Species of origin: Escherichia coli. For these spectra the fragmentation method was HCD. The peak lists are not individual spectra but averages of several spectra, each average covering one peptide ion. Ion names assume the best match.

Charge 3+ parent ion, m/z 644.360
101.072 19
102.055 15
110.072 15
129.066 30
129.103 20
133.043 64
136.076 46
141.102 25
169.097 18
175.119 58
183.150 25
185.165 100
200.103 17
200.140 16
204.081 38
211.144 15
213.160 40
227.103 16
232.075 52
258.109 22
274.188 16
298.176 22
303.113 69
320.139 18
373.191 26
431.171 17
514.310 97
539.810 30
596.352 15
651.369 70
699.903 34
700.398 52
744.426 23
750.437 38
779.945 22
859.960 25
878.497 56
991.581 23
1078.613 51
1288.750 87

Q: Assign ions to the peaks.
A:
175.119  y1
514.310  y4
651.369  y5
750.437  y6
878.497  y7
991.581  y8
1078.613  y9
539.810  y9++
596.352  y10++
1288.750  y11
744.426  y13++
779.945  y14++
859.960  y15++
213.160  b2
373.191  b3
699.903  y12-H2O++
185.165  a2
183.150  int(PL-CO)
200.103  int(AQ)
204.081  int(C(+57.02)A-CO)
211.144  int(PL)
232.075  int(C(+57.02)A)
298.176  int(PLS)
303.113  int(C(+57.02)AA)
431.171  int(C(+57.02)AAQ)
101.072  immonium Q
110.072  immonium H
133.043  immonium C(cam)
700.398  y12-H2O++ M+1

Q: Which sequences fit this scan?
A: VLC(+57.02)AAQPLSIQVHPNKR
P(correct): 99%

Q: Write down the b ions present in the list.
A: b2 and b3.

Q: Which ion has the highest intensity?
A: m/z 185.165 = a2; the first 2 residues (VL), charge 1+, minus CO.